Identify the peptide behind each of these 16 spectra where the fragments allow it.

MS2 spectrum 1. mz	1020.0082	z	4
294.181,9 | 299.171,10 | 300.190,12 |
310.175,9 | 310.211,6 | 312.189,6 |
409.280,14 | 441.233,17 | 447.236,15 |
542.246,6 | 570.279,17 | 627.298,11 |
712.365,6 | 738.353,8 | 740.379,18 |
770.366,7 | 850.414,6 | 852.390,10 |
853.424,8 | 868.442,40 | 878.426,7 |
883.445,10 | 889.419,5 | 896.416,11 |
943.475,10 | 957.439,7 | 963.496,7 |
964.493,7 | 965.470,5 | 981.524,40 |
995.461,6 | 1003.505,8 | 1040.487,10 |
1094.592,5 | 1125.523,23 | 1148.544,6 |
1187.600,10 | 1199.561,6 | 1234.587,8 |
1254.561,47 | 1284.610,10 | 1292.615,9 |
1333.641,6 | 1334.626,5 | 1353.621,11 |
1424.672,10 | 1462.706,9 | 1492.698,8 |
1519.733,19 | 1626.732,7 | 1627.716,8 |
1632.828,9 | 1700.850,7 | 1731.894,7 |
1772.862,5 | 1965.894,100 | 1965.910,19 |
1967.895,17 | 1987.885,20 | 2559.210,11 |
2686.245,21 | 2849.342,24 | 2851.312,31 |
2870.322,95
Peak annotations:
- y2 +YK, 310.18
- y3 +H, 447.24
- y5 +YQ, 738.35
- y6 +N, 852.39
- y7 +L, 965.47
- y8 +C[Carbamidomethyl], 1125.52
- y9 +E, 1254.56
- y10 +V, 1353.62
- y11 +A, 1424.67
- y13 +SD, 1626.73
- y16 +PLE[Cation:Na], 1987.89
- y23, 2686.25
- y25 +PS, 2870.32
- y25+++, 957.44
- b10, 1094.59
- y23-H2O++, 1334.63
- IPT-H2O internal, 294.18
- GLQ internal, 299.17
- IPT internal, 312.19
- PTLE internal, 441.23
- PTLEE internal, 570.28
- PTLEEG internal, 627.30
Match: IIPTLEEGLQLPSPTATSQLPLESDAVEC[Carbamidomethyl]LNYQHYK + a sodium ion in place of a proton (+21.982 Da) (site open)
Chance of being right: 35%
Neutral mass: 4076.004 Da

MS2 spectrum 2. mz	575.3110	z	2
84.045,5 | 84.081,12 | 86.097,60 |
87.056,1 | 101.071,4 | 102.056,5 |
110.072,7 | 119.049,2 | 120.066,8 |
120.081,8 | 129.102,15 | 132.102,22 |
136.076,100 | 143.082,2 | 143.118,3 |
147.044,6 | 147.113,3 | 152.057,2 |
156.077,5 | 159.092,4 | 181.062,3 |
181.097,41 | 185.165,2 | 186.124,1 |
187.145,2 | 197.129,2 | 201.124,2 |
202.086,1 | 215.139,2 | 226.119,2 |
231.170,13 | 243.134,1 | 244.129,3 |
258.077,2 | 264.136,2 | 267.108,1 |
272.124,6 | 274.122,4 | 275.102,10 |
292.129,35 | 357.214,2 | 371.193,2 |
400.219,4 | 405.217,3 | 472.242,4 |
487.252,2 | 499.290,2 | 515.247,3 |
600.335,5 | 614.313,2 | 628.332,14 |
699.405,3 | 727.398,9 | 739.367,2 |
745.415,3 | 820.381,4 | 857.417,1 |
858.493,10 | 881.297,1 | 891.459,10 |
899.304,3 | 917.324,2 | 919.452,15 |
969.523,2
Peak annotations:
- y1 +L, 132.10
- y2 +V, 231.17
- y7, 745.42
- y8 +L, 858.49
- b2 +YQ, 292.13
- b3 +L, 405.22
- b7, 820.38
- b8 +V, 919.45
- y7-H2O, 727.40
- y9-NH3, 969.52
- b2-H2O, 274.12
- b2-NH3, 275.10
- a2, 264.14
- a8, 891.46
- DK internal, 244.13
- DGV internal, 272.12
- LDK internal, 357.21
- DGVV internal, 371.19
- KDGV internal, 400.22
- LDKD internal, 472.24
- immonium Q-NH3, 84.05
- immonium K-NH3, 84.08
- immonium L/I, 86.10
- immonium Q, 101.07
- immonium Y, 136.08
Match: YQLDKDGVVL
Chance of being right: 98%
Bonds covered: 5 of 9 | Neutral mass: 1148.607 Da | Residues the ladder does not order: Y1-Q2, D4-G7

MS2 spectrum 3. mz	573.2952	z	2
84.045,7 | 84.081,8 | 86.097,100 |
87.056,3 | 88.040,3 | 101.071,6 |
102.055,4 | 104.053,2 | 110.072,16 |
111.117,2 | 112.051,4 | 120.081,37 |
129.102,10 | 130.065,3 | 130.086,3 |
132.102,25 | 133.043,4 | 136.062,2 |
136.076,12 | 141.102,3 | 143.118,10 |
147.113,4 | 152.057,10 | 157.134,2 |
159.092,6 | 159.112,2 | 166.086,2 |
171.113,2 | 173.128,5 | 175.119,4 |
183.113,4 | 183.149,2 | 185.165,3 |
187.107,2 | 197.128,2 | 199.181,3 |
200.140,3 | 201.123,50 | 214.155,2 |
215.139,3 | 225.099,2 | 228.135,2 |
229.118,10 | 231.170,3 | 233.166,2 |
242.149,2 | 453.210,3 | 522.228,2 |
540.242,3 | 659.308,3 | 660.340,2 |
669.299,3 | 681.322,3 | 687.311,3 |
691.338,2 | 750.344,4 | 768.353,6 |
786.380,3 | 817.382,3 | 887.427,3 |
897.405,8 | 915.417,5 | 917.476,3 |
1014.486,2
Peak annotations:
- y1 +L, 132.10
- y2 +V, 231.17
- y8, 917.48
- b2 +DL, 229.12
- b6, 681.32
- b7 +S, 768.35
- b8 +F, 915.42
- b9 +V, 1014.49
- b7-H2O, 750.34
- b8-H2O, 897.41
- a1, 88.04
- a2, 201.12
- a8, 887.43
- HS internal, 225.10
- DSLH internal, 453.21
- immonium L/I, 86.10
- immonium H, 110.07
- immonium F, 120.08
Match: DLDSLHSFVL
Chance of being right: 95%
Bonds covered: 5 of 9 | Neutral mass: 1144.576 Da | Residues the ladder does not order: D1-L2, D3-H6

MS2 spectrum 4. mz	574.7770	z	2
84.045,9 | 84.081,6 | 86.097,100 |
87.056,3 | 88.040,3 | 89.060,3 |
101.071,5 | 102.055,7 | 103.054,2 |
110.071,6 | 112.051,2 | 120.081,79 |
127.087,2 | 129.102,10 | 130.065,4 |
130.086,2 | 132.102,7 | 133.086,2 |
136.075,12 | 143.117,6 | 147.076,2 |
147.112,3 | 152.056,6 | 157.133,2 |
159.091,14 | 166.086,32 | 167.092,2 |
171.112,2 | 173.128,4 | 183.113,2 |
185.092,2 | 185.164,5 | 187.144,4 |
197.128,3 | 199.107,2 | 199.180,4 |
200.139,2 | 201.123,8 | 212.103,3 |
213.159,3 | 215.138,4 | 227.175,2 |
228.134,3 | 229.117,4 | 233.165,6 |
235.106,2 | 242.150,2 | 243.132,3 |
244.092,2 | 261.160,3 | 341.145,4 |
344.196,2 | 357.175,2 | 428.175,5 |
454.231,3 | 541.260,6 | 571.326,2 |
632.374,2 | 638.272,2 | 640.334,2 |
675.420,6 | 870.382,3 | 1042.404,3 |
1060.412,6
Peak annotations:
- y1 +F, 166.09
- b2 +SP, 185.09
- b4 +NE, 428.18
- b5 +L, 541.26
- b6 +V, 640.33
- b8 +DD, 870.38
- y2-H2O, 261.16
- LV-CO internal, 185.16
- DL-CO internal, 201.12
- PN internal, 212.10
- LV internal, 213.16
- EL-CO internal, 215.14
- DL internal, 229.12
- EL internal, 243.13
- NE internal, 244.09
- PNE internal, 341.15
- NEL internal, 357.18
- PNEL internal, 454.23
- immonium E-H2O, 84.05
- immonium L/I, 86.10
- immonium N, 87.06
- immonium D, 88.04
- immonium E, 102.06
- immonium F, 120.08
Match: SPNELVDDLF
Chance of being right: 75%
Neutral mass: 1147.539 Da

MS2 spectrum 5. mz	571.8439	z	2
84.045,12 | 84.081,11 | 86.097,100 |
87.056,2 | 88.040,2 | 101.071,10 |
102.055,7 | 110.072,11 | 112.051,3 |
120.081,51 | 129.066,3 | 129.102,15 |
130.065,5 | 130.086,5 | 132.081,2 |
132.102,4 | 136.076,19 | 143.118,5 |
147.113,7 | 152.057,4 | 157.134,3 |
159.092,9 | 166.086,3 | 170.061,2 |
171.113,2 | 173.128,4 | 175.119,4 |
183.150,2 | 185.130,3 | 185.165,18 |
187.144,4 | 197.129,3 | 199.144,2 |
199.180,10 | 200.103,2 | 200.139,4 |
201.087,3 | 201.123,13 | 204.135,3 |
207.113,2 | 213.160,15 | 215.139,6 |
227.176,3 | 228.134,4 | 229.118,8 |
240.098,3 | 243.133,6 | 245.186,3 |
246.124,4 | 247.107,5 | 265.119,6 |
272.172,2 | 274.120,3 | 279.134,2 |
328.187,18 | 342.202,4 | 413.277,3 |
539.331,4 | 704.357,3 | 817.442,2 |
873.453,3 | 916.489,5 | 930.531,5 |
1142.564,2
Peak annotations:
- y1 +K, 147.11
- y2 +G, 204.14
- y7, 704.36
- y8 +L, 817.44
- y9 +L, 930.53
- b2 +LV, 213.16
- y1-H2O, 129.10
- y1-NH3, 130.09
- a2, 185.17
- AVG internal, 228.13
- immonium K-NH3, 84.08
- immonium L/I, 86.10
Match: LVLLGE[Carbamidomethyl]SAVGK
Chance of being right: 60%
Neutral mass: 1141.673 Da

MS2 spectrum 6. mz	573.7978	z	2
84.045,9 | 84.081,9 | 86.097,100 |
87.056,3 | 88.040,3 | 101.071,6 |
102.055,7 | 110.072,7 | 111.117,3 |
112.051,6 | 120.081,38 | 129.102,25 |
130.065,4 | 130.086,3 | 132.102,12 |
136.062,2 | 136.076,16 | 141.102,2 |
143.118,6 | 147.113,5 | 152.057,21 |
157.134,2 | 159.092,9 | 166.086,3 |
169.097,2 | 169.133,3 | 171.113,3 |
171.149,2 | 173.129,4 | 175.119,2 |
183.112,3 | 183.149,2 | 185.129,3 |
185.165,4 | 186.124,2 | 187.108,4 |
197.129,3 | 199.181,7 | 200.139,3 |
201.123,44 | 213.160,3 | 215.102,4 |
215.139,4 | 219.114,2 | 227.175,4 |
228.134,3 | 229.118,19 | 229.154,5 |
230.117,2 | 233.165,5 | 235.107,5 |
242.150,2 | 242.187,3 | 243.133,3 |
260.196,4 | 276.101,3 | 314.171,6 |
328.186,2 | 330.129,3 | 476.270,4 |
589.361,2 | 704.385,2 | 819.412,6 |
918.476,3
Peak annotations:
- y1 +L, 132.10
- y4 +KSE, 476.27
- y5 +L, 589.36
- y6 +D, 704.39
- y7 +D, 819.41
- y8 +V, 918.48
- b2 +DL, 229.12
- b3 +V, 328.19
- y2-H2O, 243.13
- a1, 88.04
- a2, 201.12
- LV-CO internal, 185.17
- VD-CO internal, 187.11
- LV internal, 213.16
- VD internal, 215.10
- LK internal, 242.19
- VDD internal, 330.13
- immonium E-H2O, 84.05
- immonium K-NH3, 84.08
- immonium L/I, 86.10
- immonium E, 102.06
Match: DLVDDLKSEL
Chance of being right: 85%
Bonds covered: 6 of 9 | Neutral mass: 1145.581 Da | Residues the ladder does not order: D1-L2, K7-E9

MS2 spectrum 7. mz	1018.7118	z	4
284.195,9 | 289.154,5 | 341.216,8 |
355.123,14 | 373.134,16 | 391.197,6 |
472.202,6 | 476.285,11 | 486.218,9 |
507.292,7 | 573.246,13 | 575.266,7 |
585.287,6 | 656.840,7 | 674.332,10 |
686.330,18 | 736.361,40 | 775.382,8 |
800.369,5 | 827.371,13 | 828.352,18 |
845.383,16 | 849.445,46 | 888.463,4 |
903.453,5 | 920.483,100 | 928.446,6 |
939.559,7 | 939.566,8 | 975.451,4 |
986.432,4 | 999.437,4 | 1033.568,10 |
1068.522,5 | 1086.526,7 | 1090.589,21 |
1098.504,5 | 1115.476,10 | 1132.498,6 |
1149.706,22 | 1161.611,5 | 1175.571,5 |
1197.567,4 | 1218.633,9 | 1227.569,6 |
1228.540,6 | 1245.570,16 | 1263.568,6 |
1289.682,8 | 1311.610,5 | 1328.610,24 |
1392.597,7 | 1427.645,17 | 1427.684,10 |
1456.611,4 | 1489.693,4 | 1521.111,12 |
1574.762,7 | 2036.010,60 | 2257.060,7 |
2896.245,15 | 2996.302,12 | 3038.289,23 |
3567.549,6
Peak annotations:
- y4, 507.29
- y6 +ND, 736.36
- y7 +L, 849.45
- y8 +A, 920.48
- y9 +I, 1033.57
- y10 +G, 1090.59
- y11 +A, 1161.61
- y12 +G, 1218.63
- y13 +A, 1289.68
- y28, 2996.30
- y28+++, 999.44
- y35+++, 1263.57
- b3 +GIL, 284.20
- b4 +G, 341.22
- y8-NH3, 903.45
- EDQ-H2O internal, 355.12
- EDQ internal, 373.13
- EDQV internal, 472.20
Match: GILGYTEDQVVSC[Carbamidomethyl]DFNSNSHSSTFDAGAGIALNDNFVK plus a sodium ion in place of a proton (+21.982 Da), site not determined
Chance of being right: 40%
Neutral mass: 4070.818 Da

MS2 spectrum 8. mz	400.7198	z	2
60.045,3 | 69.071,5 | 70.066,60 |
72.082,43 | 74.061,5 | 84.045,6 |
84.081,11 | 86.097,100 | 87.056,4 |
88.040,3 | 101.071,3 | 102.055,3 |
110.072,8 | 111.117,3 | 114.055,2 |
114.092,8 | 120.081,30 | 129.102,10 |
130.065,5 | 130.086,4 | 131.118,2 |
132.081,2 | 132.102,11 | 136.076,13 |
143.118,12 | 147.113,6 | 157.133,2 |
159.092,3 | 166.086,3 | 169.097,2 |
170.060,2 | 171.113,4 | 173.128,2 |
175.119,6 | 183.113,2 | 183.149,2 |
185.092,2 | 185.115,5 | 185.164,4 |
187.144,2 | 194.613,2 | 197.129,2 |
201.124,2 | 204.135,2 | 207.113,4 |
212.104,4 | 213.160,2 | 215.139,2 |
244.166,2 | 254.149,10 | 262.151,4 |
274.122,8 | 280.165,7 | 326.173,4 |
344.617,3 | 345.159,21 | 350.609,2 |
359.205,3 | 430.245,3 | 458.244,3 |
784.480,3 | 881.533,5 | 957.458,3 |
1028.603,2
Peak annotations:
- y1 +L, 132.10
- b2 +LC[Carbamidomethyl], 274.12
- b3 +A, 345.16
- b4 +I, 458.24
- y1-H2O, 114.09
- y3-NH3, 326.17
- a4, 430.25
- PN internal, 212.10
- immonium P, 70.07
- immonium L/I, 86.10
- immonium N, 87.06
Match: LC[Carbamidomethyl]AIPNL
Chance of being right: 35%
Neutral mass: 799.425 Da

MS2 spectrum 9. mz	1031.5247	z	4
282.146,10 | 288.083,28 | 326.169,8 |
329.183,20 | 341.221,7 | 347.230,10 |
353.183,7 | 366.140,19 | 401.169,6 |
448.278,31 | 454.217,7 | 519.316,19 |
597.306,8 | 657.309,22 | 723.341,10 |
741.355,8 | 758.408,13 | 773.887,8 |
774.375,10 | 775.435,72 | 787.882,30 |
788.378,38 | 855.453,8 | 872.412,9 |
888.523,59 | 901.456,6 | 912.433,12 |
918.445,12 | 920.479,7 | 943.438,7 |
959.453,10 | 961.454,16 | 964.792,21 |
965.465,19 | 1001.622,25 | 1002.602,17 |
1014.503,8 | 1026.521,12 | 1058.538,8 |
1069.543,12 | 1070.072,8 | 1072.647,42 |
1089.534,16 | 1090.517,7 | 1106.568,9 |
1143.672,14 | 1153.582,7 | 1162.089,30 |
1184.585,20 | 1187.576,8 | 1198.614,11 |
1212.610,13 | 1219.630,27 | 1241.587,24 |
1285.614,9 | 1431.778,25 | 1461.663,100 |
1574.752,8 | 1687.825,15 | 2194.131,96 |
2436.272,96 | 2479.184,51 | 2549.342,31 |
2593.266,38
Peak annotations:
- y3 +TVK, 347.23
- y4 +T, 448.28
- y5 +A, 519.32
- y7 +QQ, 775.44
- y8 +I, 888.52
- y10 +AL, 1072.65
- y11 +A, 1143.67
- y14 +SNS, 1431.78
- y21, 2194.13
- y22++ +E, 1162.09
- y23 +L, 2436.27
- y24 +I, 2549.34
- b4, 329.18
- b10, 961.45
- b14, 1461.66
- b15 +L, 1574.75
- b15++, 787.88
- b16 +I, 1687.83
- b18++ +LE, 965.47
- b24, 2593.27
- y7-NH3, 758.41
- y22-NH3++, 1153.58
- b7-H2O, 657.31
- b10-H2O, 943.44
- b15++ M+1, 788.38
Match: TGVAC[Carbamidomethyl]SVSQAQKDELILEGNDIELVSNSAALIQQATTVK plus a sodium ion in place of a proton (+21.982 Da), site not determined
Chance of being right: 40%
Neutral mass: 4122.070 Da

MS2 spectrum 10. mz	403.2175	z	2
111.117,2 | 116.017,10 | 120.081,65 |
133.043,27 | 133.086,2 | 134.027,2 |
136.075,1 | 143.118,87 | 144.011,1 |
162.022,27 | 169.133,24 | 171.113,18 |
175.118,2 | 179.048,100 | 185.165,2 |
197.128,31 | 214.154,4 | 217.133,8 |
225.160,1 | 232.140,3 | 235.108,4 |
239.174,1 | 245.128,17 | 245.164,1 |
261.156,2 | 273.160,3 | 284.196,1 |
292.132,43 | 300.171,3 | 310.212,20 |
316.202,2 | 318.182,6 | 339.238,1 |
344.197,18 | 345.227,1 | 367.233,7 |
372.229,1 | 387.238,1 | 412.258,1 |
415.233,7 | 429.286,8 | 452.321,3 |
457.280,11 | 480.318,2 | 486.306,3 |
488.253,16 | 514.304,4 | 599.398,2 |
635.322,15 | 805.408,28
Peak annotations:
- y1 +C[Carbamidomethyl], 179.05
- y2 +L, 292.13
- y4 +PV, 488.25
- y5 +F, 635.32
- b2 +GI, 171.11
- b3 +F, 318.18
- b4 +P, 415.23
- b5 +V, 514.30
- b3-H2O, 300.17
- a2, 143.12
- a4, 387.24
- a5, 486.31
- PV-CO internal, 169.13
- PV internal, 197.13
- FP-CO internal, 217.13
- FP internal, 245.13
- PVL internal, 310.21
- FPV internal, 344.20
- IFPV internal, 457.28
- immonium F, 120.08
- immonium C(cam), 133.04
Match: GIFPVLC[Carbamidomethyl]
Chance of being right: 95%
Bonds covered: 5 of 6 | Neutral mass: 804.420 Da | Residues the ladder does not order: G1-I2

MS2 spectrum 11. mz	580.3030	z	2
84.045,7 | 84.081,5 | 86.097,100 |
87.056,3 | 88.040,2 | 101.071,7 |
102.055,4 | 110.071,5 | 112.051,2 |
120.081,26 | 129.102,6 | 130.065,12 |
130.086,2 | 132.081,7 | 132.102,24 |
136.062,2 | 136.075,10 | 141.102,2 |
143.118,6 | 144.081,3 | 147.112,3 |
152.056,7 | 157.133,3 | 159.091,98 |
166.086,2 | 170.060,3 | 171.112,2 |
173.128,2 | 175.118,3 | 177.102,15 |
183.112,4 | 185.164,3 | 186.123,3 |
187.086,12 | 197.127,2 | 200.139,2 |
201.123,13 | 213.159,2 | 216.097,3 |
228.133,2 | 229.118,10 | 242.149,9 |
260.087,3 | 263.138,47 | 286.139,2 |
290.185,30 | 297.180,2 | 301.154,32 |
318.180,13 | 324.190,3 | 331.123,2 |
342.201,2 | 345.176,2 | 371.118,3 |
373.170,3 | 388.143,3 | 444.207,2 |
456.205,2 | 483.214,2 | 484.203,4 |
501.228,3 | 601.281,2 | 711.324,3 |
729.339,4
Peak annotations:
- y1 +L, 132.10
- y2 +W, 318.18
- b2 +EV, 229.12
- b3 +I, 342.20
- b7, 729.34
- b3-H2O, 324.19
- b7-H2O, 711.32
- a1, 102.06
- a2, 201.12
- GL-CO internal, 143.12
- GL internal, 171.11
- VI-CO internal, 185.16
- VI internal, 213.16
- QS internal, 216.10
- IQ internal, 242.15
- SDG internal, 260.09
- DGL internal, 286.14
- QSD internal, 331.12
- SDGL internal, 373.17
- QSDG internal, 388.14
- IQSD internal, 444.21
- immonium E-H2O, 84.05
- immonium L/I, 86.10
- immonium D, 88.04
- immonium Q, 101.07
- immonium W, 159.09
Match: EVIQSDGLWL
Chance of being right: 60%
Neutral mass: 1158.591 Da

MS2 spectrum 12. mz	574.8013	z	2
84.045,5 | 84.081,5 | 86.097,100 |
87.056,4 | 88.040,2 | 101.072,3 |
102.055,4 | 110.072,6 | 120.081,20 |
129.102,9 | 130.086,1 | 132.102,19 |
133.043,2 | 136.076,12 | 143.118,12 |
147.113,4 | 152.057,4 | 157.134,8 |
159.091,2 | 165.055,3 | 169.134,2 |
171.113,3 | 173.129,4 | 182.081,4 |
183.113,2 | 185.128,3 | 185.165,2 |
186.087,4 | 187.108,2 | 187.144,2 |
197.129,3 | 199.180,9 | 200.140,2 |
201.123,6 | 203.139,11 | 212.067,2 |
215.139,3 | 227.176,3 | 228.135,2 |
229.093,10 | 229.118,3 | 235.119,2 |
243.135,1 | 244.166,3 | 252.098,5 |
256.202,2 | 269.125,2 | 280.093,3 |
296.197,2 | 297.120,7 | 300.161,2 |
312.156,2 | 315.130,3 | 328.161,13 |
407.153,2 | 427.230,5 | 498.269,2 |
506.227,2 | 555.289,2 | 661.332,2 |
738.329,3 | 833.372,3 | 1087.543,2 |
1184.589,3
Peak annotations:
- y1 +L, 132.10
- y2 +A, 203.14
- b2 +NN, 229.09
- b3 +V, 328.16
- b4 +V, 427.23
- b5 +A, 498.27
- b6 +G, 555.29
- b8 +YD, 833.37
- y2-H2O, 185.13
- b2-NH3, 212.07
- a1, 87.06
- VA-CO internal, 143.12
- VA internal, 171.11
- DI-CO internal, 201.12
- VAG internal, 228.14
- DI internal, 229.12
- AGYD internal, 407.15
- immonium L/I, 86.10
- immonium D, 88.04
- immonium Y, 136.08
Match: NNVVAGYDIAL
Chance of being right: 99%
Bonds covered: 8 of 10 | Neutral mass: 1147.588 Da | Residues the ladder does not order: Y7-D8

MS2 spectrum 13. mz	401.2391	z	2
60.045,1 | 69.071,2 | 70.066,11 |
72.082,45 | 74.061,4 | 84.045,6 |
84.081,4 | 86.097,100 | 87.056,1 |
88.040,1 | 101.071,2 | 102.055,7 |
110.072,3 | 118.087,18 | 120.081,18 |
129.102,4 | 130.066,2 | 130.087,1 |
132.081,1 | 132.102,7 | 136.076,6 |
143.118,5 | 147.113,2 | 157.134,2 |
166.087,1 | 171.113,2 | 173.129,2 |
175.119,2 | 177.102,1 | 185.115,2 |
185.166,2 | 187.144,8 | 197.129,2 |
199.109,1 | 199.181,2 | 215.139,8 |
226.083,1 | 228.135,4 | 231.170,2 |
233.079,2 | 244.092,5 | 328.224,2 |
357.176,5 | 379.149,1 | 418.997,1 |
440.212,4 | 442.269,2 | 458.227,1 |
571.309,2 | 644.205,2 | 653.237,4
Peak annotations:
- y1 +V, 118.09
- y2 +L, 231.17
- b2 +TL, 215.14
- b3 +I, 328.22
- b4 +N, 442.27
- b5 +E, 571.31
- b2-H2O, 197.13
- a1, 74.06
- a2, 187.14
- NE-H2O internal, 226.08
- IN internal, 228.14
- NE internal, 244.09
- INE internal, 357.18
- immonium V, 72.08
- immonium E-H2O, 84.05
- immonium L/I, 86.10
- immonium N, 87.06
- immonium E, 102.06
Match: TLINELV
Chance of being right: 60%
Neutral mass: 800.464 Da

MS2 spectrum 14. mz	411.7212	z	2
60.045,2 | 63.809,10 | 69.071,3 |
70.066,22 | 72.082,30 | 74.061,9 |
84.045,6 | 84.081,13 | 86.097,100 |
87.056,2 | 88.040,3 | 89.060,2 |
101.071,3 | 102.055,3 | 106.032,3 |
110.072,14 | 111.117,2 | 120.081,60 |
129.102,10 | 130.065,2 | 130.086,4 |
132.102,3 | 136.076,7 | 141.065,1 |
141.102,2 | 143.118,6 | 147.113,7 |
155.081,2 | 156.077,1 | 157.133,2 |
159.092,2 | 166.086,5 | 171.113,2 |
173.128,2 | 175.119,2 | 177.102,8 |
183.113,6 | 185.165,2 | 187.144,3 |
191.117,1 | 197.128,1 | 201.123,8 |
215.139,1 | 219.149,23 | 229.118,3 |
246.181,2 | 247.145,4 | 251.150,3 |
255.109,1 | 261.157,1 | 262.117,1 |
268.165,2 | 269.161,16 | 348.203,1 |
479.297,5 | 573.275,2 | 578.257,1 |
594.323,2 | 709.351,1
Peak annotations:
- y1 +L, 132.10
- y2 +H, 269.16
- y4 +PL, 479.30
- y5 +D, 594.32
- y6 +D, 709.35
- b2 +LD, 229.12
- y2-H2O, 251.15
- a2, 201.12
- PLH internal, 348.20
- immonium P, 70.07
- immonium L/I, 86.10
- immonium D, 88.04
- immonium H, 110.07
Match: LDDPLHL
Chance of being right: 70%
Neutral mass: 821.428 Da

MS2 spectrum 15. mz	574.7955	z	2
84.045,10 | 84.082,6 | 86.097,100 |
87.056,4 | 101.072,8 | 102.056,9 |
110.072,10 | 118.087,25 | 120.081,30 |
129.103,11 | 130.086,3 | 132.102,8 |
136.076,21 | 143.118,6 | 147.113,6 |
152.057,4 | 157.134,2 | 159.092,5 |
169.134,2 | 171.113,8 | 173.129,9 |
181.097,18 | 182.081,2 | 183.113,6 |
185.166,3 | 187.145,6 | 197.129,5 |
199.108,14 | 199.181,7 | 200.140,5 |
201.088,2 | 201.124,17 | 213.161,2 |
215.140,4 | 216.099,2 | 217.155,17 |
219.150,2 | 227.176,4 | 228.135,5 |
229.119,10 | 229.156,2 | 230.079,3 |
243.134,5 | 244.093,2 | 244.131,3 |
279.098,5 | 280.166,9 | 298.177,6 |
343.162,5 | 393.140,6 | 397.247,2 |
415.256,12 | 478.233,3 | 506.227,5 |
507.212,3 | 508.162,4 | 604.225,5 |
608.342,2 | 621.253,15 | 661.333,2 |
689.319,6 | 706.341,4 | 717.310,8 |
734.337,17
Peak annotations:
- y1 +V, 118.09
- y2 +V, 217.16
- y4 +PT, 415.26
- b2 +LD, 229.12
- b4 +YD, 507.21
- b5 +N, 621.25
- b6 +I, 734.34
- y4-H2O, 397.25
- b5-NH3, 604.23
- b6-NH3, 717.31
- a2, 201.12
- a6, 706.34
- PT-CO internal, 171.11
- PT-H2O internal, 181.10
- PT internal, 199.11
- NI-CO internal, 200.14
- NI internal, 228.14
- DN internal, 230.08
- DY internal, 279.10
- PTV-H2O internal, 280.17
- PTV internal, 298.18
- DNI internal, 343.16
- YDN internal, 393.14
- YDNI internal, 506.23
- immonium L/I, 86.10
- immonium N, 87.06
- immonium Y, 136.08
Match: LDYDNIPTVV
Chance of being right: 99%
Bonds covered: 6 of 9 | Neutral mass: 1147.576 Da | Residues the ladder does not order: L1-D2, Y3-D4, P7-T8

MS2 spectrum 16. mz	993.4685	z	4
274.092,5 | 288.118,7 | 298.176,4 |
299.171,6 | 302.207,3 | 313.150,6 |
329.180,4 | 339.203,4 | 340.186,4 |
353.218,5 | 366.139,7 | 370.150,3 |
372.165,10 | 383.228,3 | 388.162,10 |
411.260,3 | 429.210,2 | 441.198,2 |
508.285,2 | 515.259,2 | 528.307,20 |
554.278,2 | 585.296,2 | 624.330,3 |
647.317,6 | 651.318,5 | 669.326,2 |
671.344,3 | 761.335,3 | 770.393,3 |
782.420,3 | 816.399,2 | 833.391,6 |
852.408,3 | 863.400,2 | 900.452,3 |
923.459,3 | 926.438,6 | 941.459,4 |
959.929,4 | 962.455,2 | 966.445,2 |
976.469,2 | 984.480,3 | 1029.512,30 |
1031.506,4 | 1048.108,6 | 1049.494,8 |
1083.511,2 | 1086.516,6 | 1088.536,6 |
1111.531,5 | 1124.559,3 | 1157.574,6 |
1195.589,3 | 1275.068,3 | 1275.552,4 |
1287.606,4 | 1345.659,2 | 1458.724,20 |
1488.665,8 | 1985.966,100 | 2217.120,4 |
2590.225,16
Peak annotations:
- y5, 647.32
- y6 +W, 833.39
- y8 +PV, 1029.51
- y8++, 515.26
- y17++, 959.93
- y23++, 1275.07
- b3 +[Carbamidomethyl]-GAW, 372.17
- b6 +PSI, 669.33
- b7 +L, 782.42
- b6-H2O, 651.32
Match: [Carbamidomethyl]-GAWPSILLSVQNVIDC[Carbamidomethyl]GNAGSC[Carbamidomethyl]EGGNDLPVWEYAHK
Chance of being right: 35%
Neutral mass: 3969.845 Da

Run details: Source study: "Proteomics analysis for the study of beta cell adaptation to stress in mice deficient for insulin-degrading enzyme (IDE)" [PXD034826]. organism=Mus musculus. Peptides were generated by digestion with trypsin. Mass spectrometer used: timsTOF. Processing: isotope clusters collapsed and converted to charge 1; other peaks left as measured.